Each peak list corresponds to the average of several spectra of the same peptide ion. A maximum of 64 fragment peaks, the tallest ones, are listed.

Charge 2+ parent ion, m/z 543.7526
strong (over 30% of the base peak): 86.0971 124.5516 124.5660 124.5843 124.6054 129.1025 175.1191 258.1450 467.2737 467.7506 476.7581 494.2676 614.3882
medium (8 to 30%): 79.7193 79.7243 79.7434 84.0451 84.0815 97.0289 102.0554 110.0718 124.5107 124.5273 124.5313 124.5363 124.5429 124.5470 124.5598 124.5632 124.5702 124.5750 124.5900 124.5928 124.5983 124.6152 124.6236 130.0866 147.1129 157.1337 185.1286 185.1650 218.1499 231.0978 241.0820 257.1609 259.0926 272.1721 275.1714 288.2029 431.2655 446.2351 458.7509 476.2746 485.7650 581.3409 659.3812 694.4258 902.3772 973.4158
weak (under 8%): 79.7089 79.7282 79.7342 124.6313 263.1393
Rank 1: IAY(+79.97)NVEAAR
Estimated probability: 0.90
Modified residues: phosphorylation on Y3 | Monoisotopic mass: 1085.4907 Da | Share of listed intensity explained: 15% | Backbone bonds with an ion: 4 of 8 | Organism: Escherichia coli | Residues whose order the peaks leave open: Y3-V5, E6-A8
Identified fragments:
y1	175.1191
y4	446.2351
y7	902.3772
y8	973.4158
b2	185.1286
a2	157.1337
imm(E-18)	84.0451
imm(L/I)	86.0971
imm(E)	102.0554

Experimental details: The sample was taken from Escherichia coli. The fragmentation method was HCD.